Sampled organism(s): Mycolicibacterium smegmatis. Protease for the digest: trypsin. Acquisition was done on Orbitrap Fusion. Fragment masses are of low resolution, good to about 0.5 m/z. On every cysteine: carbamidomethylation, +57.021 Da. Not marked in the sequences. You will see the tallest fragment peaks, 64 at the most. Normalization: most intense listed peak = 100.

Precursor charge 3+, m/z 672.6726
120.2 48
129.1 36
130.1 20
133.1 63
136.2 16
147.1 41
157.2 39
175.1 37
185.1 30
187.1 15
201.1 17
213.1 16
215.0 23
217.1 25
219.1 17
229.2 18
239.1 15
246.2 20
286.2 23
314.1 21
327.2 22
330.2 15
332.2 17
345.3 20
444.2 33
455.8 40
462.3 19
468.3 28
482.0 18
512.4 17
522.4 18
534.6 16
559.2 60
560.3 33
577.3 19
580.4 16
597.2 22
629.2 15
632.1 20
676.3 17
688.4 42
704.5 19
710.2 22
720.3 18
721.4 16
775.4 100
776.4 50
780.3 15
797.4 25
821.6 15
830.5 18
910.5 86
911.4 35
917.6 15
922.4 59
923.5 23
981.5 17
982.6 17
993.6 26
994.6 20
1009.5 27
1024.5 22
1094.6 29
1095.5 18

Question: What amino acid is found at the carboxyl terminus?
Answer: Arginine (R)

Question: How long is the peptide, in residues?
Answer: 18 residues long.

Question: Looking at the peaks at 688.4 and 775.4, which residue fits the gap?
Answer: The residue matching the gap of 87.0 is serine (S), residue mass 87.0.

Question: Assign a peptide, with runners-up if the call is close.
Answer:
#1 ISIEHNTDIAFSEDVVAR, 99%

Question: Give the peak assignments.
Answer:
120.2 → immonium F
157.2 → y1-H2O
175.1 → y1
201.1 → b2
246.2 → y2
286.2 → a3
314.1 → b3
327.2 → y3-H2O
345.3 → y3
444.2 → y4
455.8 → b8^2
512.4 → b9^2
559.2 → y5
580.4 → b5
676.3 → b6-H2O
688.4 → y6
720.3 → b13-H2O^2
775.4 → y7
776.4 → y7 13C
910.5 → b8
911.4 → b8 13C
922.4 → y8
923.5 → y8 13C
993.6 → y9
994.6 → y9 13C
1094.6 → b10
1095.5 → b10 13C

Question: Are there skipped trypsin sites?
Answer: The peptide contains none.

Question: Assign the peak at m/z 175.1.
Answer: The signal at m/z 175.1 is annotated y1: the last residue (R), charge 1+.

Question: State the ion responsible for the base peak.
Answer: Identity of m/z 775.4: y7 - the last 7 residues (SEDVVAR), charge 1+.